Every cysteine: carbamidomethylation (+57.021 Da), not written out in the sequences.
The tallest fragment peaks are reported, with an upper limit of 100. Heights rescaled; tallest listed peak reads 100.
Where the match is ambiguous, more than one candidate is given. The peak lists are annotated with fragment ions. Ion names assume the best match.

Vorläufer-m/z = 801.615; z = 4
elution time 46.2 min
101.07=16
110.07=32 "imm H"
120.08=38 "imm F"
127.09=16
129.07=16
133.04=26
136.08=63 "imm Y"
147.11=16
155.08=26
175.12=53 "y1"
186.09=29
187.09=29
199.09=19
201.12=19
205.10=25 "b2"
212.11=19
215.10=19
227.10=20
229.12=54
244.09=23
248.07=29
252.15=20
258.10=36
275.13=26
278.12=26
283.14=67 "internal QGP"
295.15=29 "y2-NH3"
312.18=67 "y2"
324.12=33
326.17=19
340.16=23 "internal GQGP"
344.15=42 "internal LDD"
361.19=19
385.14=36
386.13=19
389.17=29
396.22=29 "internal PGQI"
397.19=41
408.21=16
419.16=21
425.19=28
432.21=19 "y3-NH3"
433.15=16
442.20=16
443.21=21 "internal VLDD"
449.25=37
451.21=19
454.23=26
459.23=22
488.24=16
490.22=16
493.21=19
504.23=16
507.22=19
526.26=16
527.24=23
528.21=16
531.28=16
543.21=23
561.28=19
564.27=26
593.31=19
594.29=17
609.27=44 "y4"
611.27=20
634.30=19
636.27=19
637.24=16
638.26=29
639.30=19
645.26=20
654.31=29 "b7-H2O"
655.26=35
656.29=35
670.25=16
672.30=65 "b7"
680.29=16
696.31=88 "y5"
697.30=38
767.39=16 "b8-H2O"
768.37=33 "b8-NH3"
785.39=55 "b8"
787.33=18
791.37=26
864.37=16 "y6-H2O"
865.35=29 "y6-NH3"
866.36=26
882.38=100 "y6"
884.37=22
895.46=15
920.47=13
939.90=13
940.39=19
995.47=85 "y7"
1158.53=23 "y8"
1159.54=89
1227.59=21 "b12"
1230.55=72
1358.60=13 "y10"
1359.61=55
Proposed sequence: FGQGPGQIVLDDVSCSGQEAYLWSCHHR
Certainty: 90%
Could also be: none in contention
Molecular formula: C138H203N41O44S2
Calculated monoisotopic mass: 3202.4349 Da
Matched intensity: 39%
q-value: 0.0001
Source protein: Scavenger receptor cysteine-rich domain-containing protein DMBT1 (DMBT1, A0A5F9D8X5)
Location: 208-235
Taxon: Oryctolagus cuniculus
Neutral mass: 3202.431 Da
Order not shown by the fragments: F1-G2, Q3-Q7, V9-D12, V13-Q18, E19-A20, C25-H26

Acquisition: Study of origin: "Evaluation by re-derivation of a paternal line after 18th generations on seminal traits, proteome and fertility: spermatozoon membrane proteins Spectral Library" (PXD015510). The sample analysed here came from Oryctolagus cuniculus cuniculus. Sample details: strain: paternal line R; material: spermatozoa. The enzyme used for digestion was trypsin. Analysis was carried out on TripleTOF 5600.